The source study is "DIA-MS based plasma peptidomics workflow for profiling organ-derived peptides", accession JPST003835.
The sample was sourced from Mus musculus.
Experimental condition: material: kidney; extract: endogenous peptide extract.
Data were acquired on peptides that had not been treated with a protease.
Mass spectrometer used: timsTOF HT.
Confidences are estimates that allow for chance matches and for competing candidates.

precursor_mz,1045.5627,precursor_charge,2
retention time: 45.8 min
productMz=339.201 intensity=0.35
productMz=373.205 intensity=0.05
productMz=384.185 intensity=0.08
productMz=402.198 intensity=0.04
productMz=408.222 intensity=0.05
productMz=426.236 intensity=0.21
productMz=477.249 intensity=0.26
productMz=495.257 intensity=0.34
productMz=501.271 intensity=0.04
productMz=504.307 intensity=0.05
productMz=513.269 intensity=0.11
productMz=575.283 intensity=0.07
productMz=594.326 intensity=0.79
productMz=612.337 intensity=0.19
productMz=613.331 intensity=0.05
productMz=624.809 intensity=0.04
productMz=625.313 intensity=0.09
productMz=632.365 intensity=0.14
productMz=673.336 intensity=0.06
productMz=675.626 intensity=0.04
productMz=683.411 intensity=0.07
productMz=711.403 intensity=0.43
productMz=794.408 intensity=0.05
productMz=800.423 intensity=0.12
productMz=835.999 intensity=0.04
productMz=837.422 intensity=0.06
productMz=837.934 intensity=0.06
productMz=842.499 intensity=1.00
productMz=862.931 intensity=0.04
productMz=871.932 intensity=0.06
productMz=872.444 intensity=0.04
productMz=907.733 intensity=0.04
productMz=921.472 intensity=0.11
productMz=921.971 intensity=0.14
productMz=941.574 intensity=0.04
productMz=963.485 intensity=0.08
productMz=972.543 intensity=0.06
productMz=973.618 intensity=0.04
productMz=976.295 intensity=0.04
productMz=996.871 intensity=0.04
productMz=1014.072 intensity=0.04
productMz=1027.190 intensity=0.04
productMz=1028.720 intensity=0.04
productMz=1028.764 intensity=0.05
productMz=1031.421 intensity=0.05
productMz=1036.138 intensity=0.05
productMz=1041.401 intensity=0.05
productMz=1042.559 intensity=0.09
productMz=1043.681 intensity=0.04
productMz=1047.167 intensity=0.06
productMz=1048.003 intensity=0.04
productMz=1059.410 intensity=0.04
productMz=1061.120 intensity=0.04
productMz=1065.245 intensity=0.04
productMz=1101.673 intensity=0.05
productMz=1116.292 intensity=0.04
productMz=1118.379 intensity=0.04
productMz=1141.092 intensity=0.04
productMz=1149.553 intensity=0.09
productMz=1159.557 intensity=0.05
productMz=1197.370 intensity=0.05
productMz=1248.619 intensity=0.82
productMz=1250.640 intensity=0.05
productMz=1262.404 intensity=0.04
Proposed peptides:
1. [Acetyl]-ARTTSQLYDAVPIQSSVVL (prob. 0.90)
Modifications: acetylation on the N-terminus
Molecular formula: C92H152N24O31
Mass error: +2.5 ppm
Matched intensity: 51%
Source protein: 3-phosphoinositide-dependent protein kinase 1 (Pdpk1, Q9Z2A0)
Residues: 2-20
Measured neutral mass: 2089.111 Da
Stretches of unproven order: A1-L7, D9-A10, S16-L19
Explained peaks:
| m/z | ion |
|---|---|
| 339.20 | internal-PIQ |
| 373.21 | internal-SSVV |
| 402.20 | internal-QSSV |
| 426.24 | internal-PIQS |
| 504.31 | y5 |
| 513.27 | internal-PIQSS |
| 575.28 | b10²⁺ |
| 612.34 | internal-PIQSSV |
| 624.81 | b11²⁺ |
| 632.37 | y6 |
| 673.34 | b12²⁺ |
| 800.42 | b7 |
| 837.42 | b15²⁺ |
| 842.50 | y8 |
| 871.93 | b16-H2O²⁺ |
| 872.44 | b16-NH3²⁺ |
| 921.47 | b17-H2O²⁺ |
| 921.97 | b17-NH3²⁺ |
| 941.57 | y9 |
| 963.49 | b8 |
| 1149.55 | b10 |
| 1248.62 | b11 |